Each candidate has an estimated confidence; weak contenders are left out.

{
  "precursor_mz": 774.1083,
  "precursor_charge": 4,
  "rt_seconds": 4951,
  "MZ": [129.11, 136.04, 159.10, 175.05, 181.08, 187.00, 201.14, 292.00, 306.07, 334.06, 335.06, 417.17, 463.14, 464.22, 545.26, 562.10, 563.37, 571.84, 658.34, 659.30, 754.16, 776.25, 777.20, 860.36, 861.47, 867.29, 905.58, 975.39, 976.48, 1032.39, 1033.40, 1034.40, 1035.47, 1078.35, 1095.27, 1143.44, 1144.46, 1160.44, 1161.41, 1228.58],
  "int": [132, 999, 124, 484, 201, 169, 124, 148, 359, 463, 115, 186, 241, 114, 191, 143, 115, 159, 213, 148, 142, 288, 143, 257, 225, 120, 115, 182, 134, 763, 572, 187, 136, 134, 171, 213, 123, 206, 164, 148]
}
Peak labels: imm Y 136.04; imm W 159.10; y1 175.05; a2 306.07; b2 334.06; y3 417.17; b3 463.14; y4 545.26; b4 562.10; y5 658.34; y14-NH3^2+ or y14-H2O^2+ 776.25; y7 860.36; y8 975.39; y8 isotope 976.48; y9 1032.39; y9 isotope 1033.40; b9 1143.44; b9 isotope 1144.46; y10 1160.44; y10 isotope 1161.41
Sequences that fit:
  FWEVISDEHGIDPTGSYQGDSDLQLER - 0.99
Chemical formula: C135H197N35O49
Mass error: +1.3 ppm
Intensity explained: 68%
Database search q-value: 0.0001
Protein match: Tubulin beta chain (tubb4b.S, Q7ZY50)
Residues: 20-46
Observed mass: 3092.404 Da
Order taken from the database: F1-W2, I5-H9, G10-Y17, S21-D22, L25-E26

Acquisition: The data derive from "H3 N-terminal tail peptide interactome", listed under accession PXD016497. The sample was obtained from Xenopus laevis. Experimental condition: material: egg extract; extract: biotinylated H3.3 N-terminal tail peptide pull-down, streptavidin beads. Proteolytic enzyme: trypsin. Mass spectrometer Orbitrap Fusion, fragmentation HCD. The fragment scans are low resolution (about ±0.5 m/z).